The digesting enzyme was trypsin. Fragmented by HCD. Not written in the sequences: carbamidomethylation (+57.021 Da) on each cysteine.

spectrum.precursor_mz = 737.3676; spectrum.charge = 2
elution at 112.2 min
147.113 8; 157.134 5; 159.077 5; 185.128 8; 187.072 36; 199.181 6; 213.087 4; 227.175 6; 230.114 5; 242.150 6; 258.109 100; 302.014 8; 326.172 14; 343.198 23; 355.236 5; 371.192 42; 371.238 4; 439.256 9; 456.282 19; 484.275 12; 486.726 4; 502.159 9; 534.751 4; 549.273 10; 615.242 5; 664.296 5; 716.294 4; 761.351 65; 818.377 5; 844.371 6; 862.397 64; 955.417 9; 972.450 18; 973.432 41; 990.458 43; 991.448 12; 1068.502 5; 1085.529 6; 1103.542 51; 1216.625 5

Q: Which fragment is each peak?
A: 258.109 b3; 761.351 y6; 862.397 y7; 1103.542 y9; 990.458 y8; 371.192 b4; 973.432 y8-NH3; 187.072 b2; 343.198 a4; 456.282 a5; 972.450 y8-H2O; 484.275 b5; 549.273 y4; 502.159 int(PDCE); 147.113 y1; 185.128 int(AL); 199.181 int(LL-CO); 1085.529 y9-H2O; 242.150 int(LQ); 227.175 int(LL); 159.077 a2; 615.242 int(PDCEI); 355.236 int(LLQ); 157.134 int(AL-CO); 1216.625 y10; 230.114 a3; 664.296 y5; 486.726 y8-H2O 2+; 213.087 int(PD)

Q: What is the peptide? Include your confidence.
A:
  GEALLQTPDCEIK | near certain

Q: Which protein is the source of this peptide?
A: Titin (TTN, Q8WZ42), residues 13070 to 13082.